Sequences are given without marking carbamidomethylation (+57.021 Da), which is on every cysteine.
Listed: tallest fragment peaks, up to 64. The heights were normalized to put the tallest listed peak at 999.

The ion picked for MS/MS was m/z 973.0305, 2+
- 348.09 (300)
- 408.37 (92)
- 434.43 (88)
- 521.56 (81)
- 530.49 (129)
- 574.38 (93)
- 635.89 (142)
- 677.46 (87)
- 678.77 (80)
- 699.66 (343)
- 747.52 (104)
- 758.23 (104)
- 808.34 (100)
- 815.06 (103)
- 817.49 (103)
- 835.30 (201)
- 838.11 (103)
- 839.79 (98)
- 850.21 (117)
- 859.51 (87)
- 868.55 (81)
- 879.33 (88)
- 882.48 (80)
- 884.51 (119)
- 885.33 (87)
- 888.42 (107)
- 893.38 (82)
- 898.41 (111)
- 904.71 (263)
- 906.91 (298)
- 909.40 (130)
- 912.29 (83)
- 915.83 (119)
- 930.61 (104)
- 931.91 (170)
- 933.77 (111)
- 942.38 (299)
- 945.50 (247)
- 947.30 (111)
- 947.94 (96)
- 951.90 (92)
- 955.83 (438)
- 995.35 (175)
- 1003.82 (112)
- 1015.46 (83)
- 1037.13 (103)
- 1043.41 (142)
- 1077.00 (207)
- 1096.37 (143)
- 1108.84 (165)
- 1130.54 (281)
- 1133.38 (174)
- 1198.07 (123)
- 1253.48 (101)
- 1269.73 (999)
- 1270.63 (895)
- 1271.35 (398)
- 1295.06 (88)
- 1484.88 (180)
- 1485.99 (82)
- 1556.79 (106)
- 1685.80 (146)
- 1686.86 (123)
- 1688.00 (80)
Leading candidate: FEALSKPELLENNAELK [99%]
Theoretical neutral mass: 1944.0204 Da; Mass error: +13.4 ppm; Explained intensity: 36%; Bond coverage: 10 of 16; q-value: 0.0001
Fragment ions: 348.09 b3, 574.38 y5, 699.66 y12^2, 817.49 y7, 884.51 b8-H2O, 885.33 b8-H2O M+1, 930.61 y8, 1015.46 b9, 1043.41 y9, 1269.73 y11, 1270.63 y11 M+1, 1484.88 y13, 1485.99 y13 M+1, 1556.79 b14, 1685.80 b15, 1686.86 b15 M+1

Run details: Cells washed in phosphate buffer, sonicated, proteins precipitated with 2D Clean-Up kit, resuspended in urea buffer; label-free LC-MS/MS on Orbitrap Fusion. Sample conditions: organism: Azotobacter chroococcum; strain: NCIMB 8003; material: cells. Proteolysis was carried out with trypsin. Fragmentation by CID; spectra measured on Orbitrap Fusion. MS2 resolution: low (0.5 m/z tolerance).